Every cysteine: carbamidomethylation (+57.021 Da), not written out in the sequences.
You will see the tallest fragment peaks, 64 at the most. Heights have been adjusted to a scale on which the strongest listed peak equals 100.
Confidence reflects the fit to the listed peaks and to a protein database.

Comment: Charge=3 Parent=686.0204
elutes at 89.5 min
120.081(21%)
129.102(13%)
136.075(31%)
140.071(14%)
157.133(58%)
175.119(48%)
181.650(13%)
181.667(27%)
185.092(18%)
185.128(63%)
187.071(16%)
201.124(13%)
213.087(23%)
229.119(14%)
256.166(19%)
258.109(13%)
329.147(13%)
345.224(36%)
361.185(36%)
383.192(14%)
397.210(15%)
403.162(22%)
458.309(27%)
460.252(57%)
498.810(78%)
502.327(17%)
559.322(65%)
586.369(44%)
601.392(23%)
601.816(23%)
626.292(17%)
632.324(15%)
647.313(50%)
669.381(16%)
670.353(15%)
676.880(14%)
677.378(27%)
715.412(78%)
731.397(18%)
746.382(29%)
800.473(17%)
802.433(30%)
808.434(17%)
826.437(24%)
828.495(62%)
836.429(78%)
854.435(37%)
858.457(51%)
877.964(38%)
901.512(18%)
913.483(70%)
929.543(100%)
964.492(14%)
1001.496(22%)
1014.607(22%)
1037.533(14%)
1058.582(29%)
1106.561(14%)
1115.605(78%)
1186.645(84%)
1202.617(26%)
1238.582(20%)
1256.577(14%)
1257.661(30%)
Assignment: ETAGERPIPSW[Dioxidation]LQVVGER
Conf.: 40%
Also possible: other, probability 60%
Observed mass: 2055.039 Da
Assigned peaks:
175.119: y1
361.185: y3
460.252: y4
559.322: y5
800.473: y7
1202.617: y10
601.816: y10++
877.964: y15++
913.483: y16++
854.435: b8
1256.577: b11
670.353: y6-NH3
1001.496: y8-NH3
213.087: b2-H2O
626.292: b6-H2O
836.429: b8-H2O
1238.582: b11-H2O
256.166: internal VVG
258.109: internal AGE
403.162: internal PSW[Dioxidation]

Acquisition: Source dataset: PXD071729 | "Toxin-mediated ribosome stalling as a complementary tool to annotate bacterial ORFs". The sample material stems from Mycobacterium tuberculosis H37Rv. Proteolytic enzyme: trypsin. The instrument in this experiment was Orbitrap Eclipse.